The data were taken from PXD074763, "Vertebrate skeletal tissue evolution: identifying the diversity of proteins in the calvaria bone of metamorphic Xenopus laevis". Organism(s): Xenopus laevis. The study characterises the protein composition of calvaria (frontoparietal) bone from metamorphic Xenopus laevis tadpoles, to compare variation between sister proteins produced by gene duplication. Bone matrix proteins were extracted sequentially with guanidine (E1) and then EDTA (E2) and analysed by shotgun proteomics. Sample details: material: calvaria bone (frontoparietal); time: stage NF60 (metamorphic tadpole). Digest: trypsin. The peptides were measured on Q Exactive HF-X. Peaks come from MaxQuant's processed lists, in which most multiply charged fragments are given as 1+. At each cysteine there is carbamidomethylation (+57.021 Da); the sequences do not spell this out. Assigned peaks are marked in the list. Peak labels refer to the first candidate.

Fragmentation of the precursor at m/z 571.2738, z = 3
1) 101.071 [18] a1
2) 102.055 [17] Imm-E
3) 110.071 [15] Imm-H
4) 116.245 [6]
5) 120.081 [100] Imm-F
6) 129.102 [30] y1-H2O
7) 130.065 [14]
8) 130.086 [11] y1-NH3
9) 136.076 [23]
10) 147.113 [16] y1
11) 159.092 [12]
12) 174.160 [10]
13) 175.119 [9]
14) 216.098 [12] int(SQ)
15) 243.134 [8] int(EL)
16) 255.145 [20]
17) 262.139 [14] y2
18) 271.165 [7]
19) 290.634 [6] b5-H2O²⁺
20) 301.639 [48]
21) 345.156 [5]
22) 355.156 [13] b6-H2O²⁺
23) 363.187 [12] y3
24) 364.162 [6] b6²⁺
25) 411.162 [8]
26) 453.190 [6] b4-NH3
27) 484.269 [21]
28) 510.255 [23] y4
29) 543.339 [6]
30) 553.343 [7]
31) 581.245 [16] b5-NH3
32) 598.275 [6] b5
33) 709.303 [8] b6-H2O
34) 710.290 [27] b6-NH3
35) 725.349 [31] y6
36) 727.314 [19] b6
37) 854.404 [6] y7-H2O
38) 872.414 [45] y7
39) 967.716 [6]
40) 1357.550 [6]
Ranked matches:
1) QGHFQELFSQFTDK: 99%
Molecular formula: C78H110N20O24
Monoisotopic mass: 1710.8002 Da
Error: -0.4 ppm
Bonds covered: 8 of 13
Protein: Apolipoprotein C-I (XELAEV_18040787mg, A0A974CAB9)
Position in protein: 77-90
Taxon: Xenopus laevis